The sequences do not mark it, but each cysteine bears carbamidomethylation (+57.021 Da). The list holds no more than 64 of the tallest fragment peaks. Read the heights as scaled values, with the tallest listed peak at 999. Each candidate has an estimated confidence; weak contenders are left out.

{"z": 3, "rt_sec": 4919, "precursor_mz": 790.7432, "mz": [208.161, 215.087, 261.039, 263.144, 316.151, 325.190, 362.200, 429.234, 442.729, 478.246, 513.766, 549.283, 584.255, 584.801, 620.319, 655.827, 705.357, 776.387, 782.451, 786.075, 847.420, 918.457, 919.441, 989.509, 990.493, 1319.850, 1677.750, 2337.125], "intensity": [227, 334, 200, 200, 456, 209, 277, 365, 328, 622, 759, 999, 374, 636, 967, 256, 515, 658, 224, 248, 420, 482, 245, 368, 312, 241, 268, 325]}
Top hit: DK(+72.02)LAQQQAAAAAAAAAAASQQGSAK
ID confidence: 60%
Identified fragments: b2 316.151, y4 362.200, b3 429.234, b7^2+ 442.729, b8^2+ 478.246, b9^2+ 513.766, b10^2+ 549.283, b11^2+ 584.801, b12^2+ 620.319, b13^2+ 655.827, y7 705.357, y8 776.387, y9 847.420, y10 918.457, y11 989.509

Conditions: The sample derives from Homo sapiens. Recorded for this sample: strain: HepG2; material: cells; health: hepatoblastoma; genotype: SIRT1 knockout; extract: lysine lactylation peptide enrichment (pan anti-Kla). Digested with trypsin. Precursors were fragmented using HCD; instrument: Q Exactive HF.